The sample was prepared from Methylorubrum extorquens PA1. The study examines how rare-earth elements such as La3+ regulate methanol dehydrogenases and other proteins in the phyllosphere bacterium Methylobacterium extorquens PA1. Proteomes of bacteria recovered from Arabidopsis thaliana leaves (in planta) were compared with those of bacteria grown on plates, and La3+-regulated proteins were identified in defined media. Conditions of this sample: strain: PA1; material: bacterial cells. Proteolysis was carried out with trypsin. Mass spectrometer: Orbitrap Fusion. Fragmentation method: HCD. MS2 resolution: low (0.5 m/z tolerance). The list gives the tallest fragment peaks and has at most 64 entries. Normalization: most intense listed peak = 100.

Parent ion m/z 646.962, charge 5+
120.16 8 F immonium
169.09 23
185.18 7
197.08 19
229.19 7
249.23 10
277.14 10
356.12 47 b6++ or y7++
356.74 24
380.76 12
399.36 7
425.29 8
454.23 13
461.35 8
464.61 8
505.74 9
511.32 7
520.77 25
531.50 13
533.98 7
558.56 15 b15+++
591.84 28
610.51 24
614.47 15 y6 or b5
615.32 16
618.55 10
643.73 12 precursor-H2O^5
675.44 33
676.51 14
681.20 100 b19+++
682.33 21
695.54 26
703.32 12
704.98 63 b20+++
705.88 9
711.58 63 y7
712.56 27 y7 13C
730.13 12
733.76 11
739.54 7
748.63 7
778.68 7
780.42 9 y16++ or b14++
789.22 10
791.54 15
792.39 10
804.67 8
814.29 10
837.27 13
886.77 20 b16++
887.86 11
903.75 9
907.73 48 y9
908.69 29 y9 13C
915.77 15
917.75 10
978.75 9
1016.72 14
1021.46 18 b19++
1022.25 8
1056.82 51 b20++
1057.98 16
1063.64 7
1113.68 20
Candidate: RAEEQPHFVAAVSHLVGPDALVPVPGGVLIR - 0.90
Elemental formula: C147H236N42O40
Theoretical neutral mass: 3229.7724 Da
Explained intensity: 45%
Bond coverage: 6 of 30
Precursor neutral mass: 3229.774 Da
Residues the ladder does not order: R1-L15, G17-D19, L21-V22, P23-V24, P25-R31